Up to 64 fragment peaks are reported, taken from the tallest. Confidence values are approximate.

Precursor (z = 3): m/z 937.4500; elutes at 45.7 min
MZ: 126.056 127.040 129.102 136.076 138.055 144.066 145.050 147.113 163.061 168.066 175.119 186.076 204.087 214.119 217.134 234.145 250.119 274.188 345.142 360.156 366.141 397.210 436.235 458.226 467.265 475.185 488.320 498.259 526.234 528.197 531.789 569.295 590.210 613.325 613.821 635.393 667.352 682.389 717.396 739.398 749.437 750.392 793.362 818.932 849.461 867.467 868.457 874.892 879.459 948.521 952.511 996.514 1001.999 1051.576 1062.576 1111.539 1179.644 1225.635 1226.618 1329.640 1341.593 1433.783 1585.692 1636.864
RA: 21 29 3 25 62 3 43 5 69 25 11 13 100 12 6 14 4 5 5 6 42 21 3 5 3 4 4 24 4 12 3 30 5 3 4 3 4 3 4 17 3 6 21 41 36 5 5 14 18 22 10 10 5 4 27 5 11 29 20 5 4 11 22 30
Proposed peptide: ANLHGGSLVVNYPFDDDEQGLATYSK
Confidence: 0.99
Monoisotopic mass: 2809.3195 Da; Explained intensity: 36%; Bond coverage: 17 of 25; Source protein: Carboxypeptidase D (CPD, O75976); Residues: 668-693; Taxon: Homo sapiens
Annotated peaks: 849.461 (b9) | 569.295 (y5) | 1225.635 (b12) | 1062.576 (b11) | 136.076 (Imm-Y) | 498.259 (y4) | 1585.692 (y14) | 948.521 (b10) | 793.362 (y14++) | 397.210 (y3) | 739.398 (y7) | 874.892 (y15++) | 234.145 (y2) | 996.514 (y9) | 750.392 (b8) | 360.156 (internal-PFD) | 867.467 (y8) | 1111.539 (y10) | 590.210 (internal-PFDDD) | 147.113 (y1) | 1341.593 (y12) | 475.185 (internal-PFDD) | 613.821 (b12++ 13C) | 613.325 (b12++) | 531.789 (b11++) | 682.389 (y6) | 436.235 (b4) | 129.102 (y1-H2O)

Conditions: Source organism: Homo sapiens. The method of fragmentation was HCD.